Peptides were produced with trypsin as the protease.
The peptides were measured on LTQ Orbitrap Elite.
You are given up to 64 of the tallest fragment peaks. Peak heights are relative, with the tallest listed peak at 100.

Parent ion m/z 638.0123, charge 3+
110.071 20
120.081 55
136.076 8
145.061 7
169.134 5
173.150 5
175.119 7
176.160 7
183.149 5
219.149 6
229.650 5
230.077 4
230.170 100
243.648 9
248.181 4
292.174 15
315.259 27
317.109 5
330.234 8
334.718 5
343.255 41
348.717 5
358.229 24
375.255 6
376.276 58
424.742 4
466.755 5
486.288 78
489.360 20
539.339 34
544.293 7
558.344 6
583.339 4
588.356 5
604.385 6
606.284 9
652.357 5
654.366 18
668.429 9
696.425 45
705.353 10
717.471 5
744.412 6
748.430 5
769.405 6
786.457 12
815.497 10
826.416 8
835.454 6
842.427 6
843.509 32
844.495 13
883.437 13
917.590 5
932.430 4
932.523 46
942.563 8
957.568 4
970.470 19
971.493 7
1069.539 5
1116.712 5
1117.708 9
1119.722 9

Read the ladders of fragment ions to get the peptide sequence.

The precursor's neutral mass is 1911.015 Da, given m/z 638.0123 and charge 3+.

Stepping through the y ions from the C-terminus, beginning from water plus a proton (19.018):
y1 376.276: +357.258 = K(+229.16)
y2 539.339: +163.063 = Y
y3 654.366: +115.027 = D
y5 826.416: +172.050 = a gap that could be D + G
y6 883.437: +57.021 = G
y7 970.470: +87.033 = S
y8 1069.539: +99.069 = V
Last y -> MH+ (whole peptide): 842.48 = a gap of unknown composition

Series: b; read from: N-terminus; start: a proton (1.007):
b1 358.229: +357.222 = Q with the terminal +229.16
b2 486.288: +128.059 = Q
b3 583.339: +97.051 = P
b4 696.425: +113.086 = L/I
b6 942.563: +246.138 = a gap that could be F + V

Between the cleavages of b 696.425 and y 1069.539, by the precursor mass: 147.07 = F

These singly charged ions give only part of the sequence: (tmt)-QQPLFVSG[172.050 Da]DYK(tmt). L stands for leucine or isoleucine, which have the same mass.

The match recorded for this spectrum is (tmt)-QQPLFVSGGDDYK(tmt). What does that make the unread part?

172.050 = GD (calculated 172.048)
Calculated mass 1911.014 Da; observed 1911.015 Da.

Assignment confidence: 0.99
Marked peaks: 376.276 y1 +K(tmt) | 539.339 y2 +Y | 654.366 y3 +D | 826.416 y5 +GD | 883.437 y6 +G | 970.470 y7 +S | 1069.539 y8 +V | 358.229 b1 +(tmt)-Q | 486.288 b2 +Q | 583.339 b3 +P | 696.425 b4 +L | 942.563 b6 +FV | 330.234 a1 | 668.429 a4 | 145.061 int SG | 230.077 int GGD | 317.109 int SGGD | 120.081 immonium F | 136.076 immonium Y | 230.170 intact tag